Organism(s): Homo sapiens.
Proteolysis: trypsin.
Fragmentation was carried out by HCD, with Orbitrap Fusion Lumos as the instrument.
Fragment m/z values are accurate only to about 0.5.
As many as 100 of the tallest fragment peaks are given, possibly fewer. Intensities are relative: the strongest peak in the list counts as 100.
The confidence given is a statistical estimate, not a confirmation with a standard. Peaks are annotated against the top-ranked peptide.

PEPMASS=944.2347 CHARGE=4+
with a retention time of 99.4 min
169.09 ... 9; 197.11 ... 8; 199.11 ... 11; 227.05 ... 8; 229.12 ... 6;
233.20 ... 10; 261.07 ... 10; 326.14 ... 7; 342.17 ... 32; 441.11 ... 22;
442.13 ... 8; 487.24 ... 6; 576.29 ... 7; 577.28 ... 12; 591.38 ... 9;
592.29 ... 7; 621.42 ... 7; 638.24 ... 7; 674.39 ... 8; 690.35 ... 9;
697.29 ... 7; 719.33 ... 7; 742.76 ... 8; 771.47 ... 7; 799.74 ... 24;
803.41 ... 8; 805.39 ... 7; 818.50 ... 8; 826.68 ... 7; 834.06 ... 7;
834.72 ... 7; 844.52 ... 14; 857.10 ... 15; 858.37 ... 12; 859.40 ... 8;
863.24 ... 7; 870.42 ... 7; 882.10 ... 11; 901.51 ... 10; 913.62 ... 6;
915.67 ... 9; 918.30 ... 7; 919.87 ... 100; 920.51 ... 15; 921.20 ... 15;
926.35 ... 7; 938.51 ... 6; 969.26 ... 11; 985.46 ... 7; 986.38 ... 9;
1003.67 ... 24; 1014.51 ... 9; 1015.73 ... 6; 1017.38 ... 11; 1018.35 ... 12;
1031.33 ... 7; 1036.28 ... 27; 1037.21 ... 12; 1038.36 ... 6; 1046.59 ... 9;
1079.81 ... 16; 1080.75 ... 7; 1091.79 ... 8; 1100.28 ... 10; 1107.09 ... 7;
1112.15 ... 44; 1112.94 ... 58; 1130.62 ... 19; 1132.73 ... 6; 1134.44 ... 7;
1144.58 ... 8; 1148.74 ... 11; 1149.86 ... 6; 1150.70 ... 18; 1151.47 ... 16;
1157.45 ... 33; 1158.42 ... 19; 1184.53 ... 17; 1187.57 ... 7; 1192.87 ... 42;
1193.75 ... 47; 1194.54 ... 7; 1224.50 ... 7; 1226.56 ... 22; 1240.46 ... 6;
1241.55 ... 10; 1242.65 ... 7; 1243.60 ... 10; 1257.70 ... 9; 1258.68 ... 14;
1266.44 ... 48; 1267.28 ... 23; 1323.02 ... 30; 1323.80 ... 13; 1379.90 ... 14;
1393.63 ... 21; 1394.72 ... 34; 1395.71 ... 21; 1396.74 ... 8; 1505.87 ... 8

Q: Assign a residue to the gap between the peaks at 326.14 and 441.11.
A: The gap amounts to 114.97; the matching residue is aspartate (D) at residue mass 115.03.

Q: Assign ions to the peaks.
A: 858.37 is y7, 1258.68 is y10 +RED, 799.74 is y13++ +IIL, 857.10 is y14++ +D, 921.20 is y15++ +K, 985.46 is y16++ +E, 1036.28 is y17++ +T, 1100.28 is y18++ +Q, 1157.45 is y19++ +N, 1192.87 is y20++ +A, 1266.44 is y21++ +F, 844.52 is y21+++, 1323.02 is y22++ +L, 919.87 is y23+++ +L, 1112.15 is y28+++, 197.11 is b2 +VP, 326.14 is b3 +E, 441.11 is b4 +D, 870.42 is b8, 1017.38 is b9 +F, 1130.62 is b10 +L, 1243.60 is b11 +L, 229.12 is y2-NH3, 1241.55 is y10-NH3, 1226.56 is b11-NH3, 169.09 is a2, 442.13 is b4 isotope, 859.40 is y7 isotope, 1242.65 is y10-NH3 isotope

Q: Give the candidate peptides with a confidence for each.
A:
* VPEDPTQCFLLFANQTEKDIILREDLEELQAR, probability 99%

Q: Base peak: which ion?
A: The peak at m/z 919.87 is y23+++: the last 23 residues (LLFANQTEKDIILREDLEELQAR), charge 3+.